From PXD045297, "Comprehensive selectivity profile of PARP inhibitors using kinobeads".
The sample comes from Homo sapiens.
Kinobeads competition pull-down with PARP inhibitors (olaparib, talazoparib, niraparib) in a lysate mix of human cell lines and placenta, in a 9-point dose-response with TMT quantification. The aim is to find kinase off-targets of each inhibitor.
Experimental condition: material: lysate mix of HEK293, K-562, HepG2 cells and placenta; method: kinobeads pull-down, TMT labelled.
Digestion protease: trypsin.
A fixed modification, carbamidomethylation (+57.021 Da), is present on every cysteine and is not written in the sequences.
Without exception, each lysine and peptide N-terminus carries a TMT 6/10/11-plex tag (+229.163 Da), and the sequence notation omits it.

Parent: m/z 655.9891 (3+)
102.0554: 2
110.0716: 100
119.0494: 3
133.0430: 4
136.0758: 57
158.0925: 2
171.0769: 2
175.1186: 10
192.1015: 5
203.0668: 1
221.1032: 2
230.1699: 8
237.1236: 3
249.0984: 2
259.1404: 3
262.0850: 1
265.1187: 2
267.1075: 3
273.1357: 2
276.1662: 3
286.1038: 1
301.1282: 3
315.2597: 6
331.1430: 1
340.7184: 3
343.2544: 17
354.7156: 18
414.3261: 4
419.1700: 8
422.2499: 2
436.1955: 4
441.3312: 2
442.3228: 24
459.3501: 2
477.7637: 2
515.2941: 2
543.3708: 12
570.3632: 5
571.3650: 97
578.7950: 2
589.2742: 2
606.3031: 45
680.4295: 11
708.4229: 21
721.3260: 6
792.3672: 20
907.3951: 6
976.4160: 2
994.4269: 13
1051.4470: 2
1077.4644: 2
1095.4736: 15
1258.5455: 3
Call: LVEHYTSDADGLCTR [0.99]
Mods: only the fixed ones
Molecular formula: C80[13C]4H133N22[15N]O29S
Precursor mass error: -0.5 ppm
Bonds covered: 13 of 14
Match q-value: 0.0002
Neutral mass: 1964.945 Da
Peptide ends: one end was not made by the enzyme
Residues whose order the peaks leave open: G11-L12
Interpreted peaks: 175.1186 -> y1+; 276.1662 -> y2+; 436.1955 -> y3+; 606.3031 -> y5+; 721.3260 -> y6+; 792.3672 -> y7+; 907.3951 -> y8+; 994.4269 -> y9+; 1095.4736 -> y10+; 1258.5455 -> y11+; 343.2544 -> b1+; 442.3228 -> b2+; 571.3650 -> b3+; 708.4229 -> b4+; 354.7156 -> b4++; 158.0925 -> y1-NH3+; 259.1404 -> y2-NH3+; 419.1700 -> y3-NH3+; 589.2742 -> y5-NH3+; 976.4160 -> y9-H2O+; 1077.4644 -> y10-H2O+; 477.7637 -> b6-H2O++; 578.7950 -> b8-H2O++; 315.2597 -> a1+; 414.3261 -> a2+; 543.3708 -> a3+; 680.4295 -> a4+; 203.0668 -> SD internal; 237.1236 -> YT-CO internal; 249.0984 -> EH-H2O internal; 262.0850 -> CT internal; 265.1187 -> YT internal; 267.1075 -> EH internal; 273.1357 -> HY-CO internal; 301.1282 -> HY internal; 331.1430 -> GLC internal; 102.0554 -> immonium E; 110.0716 -> immonium H; 133.0430 -> immonium C(cam); 136.0758 -> immonium Y; 230.1699 -> whole tag